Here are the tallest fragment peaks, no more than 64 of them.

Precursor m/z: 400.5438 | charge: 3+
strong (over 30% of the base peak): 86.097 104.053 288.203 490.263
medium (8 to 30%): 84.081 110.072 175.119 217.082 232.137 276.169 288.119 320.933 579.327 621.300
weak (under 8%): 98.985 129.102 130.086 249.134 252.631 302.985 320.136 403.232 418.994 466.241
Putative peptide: KHEALMSDLR
Certainty: 99%
Mods: none
Precursor mass error: -2.7 ppm
Matched intensity: 75%
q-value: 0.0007
Residues whose order the peaks leave open: K1-A4
Peak labels:
- y1, 175.119
- y2, 288.203
- y3, 403.232
- y4, 490.263
- y5, 621.300
- b4, 466.241
- b5, 579.327
- b2-NH3, 249.134
- imm. K-NH3, 84.081
- imm. L/I, 86.097
- imm. M, 104.053
- imm. H, 110.072

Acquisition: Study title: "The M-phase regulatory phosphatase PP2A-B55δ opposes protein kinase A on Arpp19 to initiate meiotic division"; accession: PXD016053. The analysed material came from Xenopus laevis. For digestion, trypsin was used. The mass spectrometer used for acquisition was Q Exactive Plus.